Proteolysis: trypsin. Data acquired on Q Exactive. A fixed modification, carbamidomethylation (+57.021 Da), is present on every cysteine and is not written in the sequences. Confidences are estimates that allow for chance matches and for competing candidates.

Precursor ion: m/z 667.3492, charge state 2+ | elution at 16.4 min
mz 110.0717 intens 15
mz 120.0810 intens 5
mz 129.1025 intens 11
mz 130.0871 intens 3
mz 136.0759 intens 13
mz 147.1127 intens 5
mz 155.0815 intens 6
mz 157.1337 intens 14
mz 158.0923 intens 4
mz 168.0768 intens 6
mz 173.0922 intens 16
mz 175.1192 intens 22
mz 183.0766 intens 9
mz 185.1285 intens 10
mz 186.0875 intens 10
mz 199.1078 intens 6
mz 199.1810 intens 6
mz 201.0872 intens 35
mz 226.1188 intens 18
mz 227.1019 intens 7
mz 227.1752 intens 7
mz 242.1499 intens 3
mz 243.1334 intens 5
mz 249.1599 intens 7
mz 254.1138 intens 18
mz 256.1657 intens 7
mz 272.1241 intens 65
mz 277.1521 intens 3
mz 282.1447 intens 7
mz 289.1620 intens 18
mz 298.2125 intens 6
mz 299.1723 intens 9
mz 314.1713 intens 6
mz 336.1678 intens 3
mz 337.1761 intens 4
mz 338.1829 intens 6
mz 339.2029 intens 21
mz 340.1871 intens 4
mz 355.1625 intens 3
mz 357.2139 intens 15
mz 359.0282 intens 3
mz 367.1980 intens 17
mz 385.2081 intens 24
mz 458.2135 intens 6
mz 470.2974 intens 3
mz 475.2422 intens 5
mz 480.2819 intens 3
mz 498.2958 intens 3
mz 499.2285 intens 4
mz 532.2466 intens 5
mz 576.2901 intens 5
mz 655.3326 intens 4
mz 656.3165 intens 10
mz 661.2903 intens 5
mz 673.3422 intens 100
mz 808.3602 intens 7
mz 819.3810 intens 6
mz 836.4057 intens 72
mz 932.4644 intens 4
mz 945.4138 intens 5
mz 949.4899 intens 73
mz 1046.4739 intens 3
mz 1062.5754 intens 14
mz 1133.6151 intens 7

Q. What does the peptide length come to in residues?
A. A total of 11 residues.

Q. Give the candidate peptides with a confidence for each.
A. EAAILYPTHYR - very high, 99%

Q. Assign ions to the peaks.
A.
mz,ion
110.07,Imm-H
136.08,Imm-Y
157.13,internal-AI-CO
158.09,y(1)-NH3
173.09,a(2)
175.12,y(1)
183.08,b(2)-H2O
185.13,internal-AI
199.11,internal-PT
199.18,internal-IL-CO
201.09,b(2)
227.18,internal-IL
254.11,b(3)-H2O
256.17,internal-AAI
272.12,b(3)
298.21,internal-AIL
336.17,internal-PTH
337.18,y(5) 2+
338.18,y(2)
357.21,a(4)
367.20,b(4)-H2O
385.21,b(4)
458.21,y(3)-NH3
470.30,a(5)
475.24,y(3)
480.28,b(5)-H2O
498.30,b(5)
499.23,internal-YPTH
576.29,y(4)
655.33,y(5)-H2O
656.32,y(5)-NH3
673.34,y(5)
819.38,y(6)-NH3
836.41,y(6)
932.46,y(7)-NH3
949.49,y(7)
1062.58,y(8)
1133.62,y(9)

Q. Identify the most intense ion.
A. m/z 673.3422 is due to y(5), that is, the last 5 residues (PTHYR), charge 1+.

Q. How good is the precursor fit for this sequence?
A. The error is +0.9 ppm relative to the theoretical m/z of 667.3486.

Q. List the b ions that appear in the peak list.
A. b2, b3, b4 and b5.

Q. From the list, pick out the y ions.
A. y1, y2, y3, y4, y5, y6, y7, y8 and y9.